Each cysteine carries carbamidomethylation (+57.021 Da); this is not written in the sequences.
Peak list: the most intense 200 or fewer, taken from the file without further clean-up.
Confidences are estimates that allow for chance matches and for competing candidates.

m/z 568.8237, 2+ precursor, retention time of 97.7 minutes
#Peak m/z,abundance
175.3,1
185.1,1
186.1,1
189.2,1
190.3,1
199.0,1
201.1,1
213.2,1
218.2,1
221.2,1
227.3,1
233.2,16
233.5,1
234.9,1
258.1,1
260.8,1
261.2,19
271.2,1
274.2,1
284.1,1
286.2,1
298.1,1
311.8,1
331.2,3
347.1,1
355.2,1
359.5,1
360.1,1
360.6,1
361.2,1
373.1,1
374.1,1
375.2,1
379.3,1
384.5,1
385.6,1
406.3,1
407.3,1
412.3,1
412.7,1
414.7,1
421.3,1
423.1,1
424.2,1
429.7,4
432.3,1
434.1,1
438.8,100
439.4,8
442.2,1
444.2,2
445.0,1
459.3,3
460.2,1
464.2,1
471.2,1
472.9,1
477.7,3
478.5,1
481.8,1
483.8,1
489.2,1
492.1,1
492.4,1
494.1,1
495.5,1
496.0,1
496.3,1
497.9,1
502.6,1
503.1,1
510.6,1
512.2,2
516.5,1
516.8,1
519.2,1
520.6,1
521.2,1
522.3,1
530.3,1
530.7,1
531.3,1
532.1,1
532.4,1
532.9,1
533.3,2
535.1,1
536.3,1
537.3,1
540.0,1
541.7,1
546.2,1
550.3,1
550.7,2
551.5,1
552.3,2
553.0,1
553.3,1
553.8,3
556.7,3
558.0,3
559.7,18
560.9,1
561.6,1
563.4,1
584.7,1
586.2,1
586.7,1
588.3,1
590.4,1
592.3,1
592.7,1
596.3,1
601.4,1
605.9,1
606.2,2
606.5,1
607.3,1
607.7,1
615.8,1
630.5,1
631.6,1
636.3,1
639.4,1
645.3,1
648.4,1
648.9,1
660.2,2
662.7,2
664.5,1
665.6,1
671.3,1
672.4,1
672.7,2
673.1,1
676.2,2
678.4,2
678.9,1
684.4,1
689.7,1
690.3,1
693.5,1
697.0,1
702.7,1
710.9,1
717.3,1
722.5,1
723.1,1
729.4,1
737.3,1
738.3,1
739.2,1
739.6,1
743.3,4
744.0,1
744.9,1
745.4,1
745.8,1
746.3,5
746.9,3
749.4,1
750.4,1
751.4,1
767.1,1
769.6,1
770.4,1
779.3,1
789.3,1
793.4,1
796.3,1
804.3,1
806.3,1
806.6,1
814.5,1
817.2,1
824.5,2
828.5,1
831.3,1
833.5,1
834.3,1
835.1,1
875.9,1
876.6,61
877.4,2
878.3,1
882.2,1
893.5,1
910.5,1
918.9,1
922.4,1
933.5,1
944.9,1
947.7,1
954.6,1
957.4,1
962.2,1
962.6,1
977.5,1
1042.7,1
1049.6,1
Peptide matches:
1. FLPTFSLGVR 0.99
Mods: none
Error: -5.4 ppm
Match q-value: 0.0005
Protein: Septin-type G domain-containing protein (AB1Y20_017398, A0AB34JL57)
Position in protein: 349-358
Taxon: Prymnesium parvum
Order taken from the database: F1-L2, P3-T4, F5-S6, G8-R10
Fragment assignments:
* 233.2 = a2
* 261.2 = b2
* 331.2 = y3
* 429.7 = y8-H2O 2+
* 438.8 = y8 2+
* 444.2 = y4
* 459.3 = b4
* 559.7 = parent-H2O 2+
* 678.4 = y6
* 876.6 = y8
* 877.4 = y8 isotope

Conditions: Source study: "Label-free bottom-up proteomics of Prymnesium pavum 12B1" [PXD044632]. In terms of species, the sample is from Prymnesium parvum. Sample details: strain: 12B1; material: lyophilized cell pellet; extract: tryptic peptides (urea/SDS lysate). Enzyme: trypsin. The peptide ions were fragmented by CID; the mass spectrometer was Orbitrap Fusion. Fragment m/z values are accurate only to about 0.5.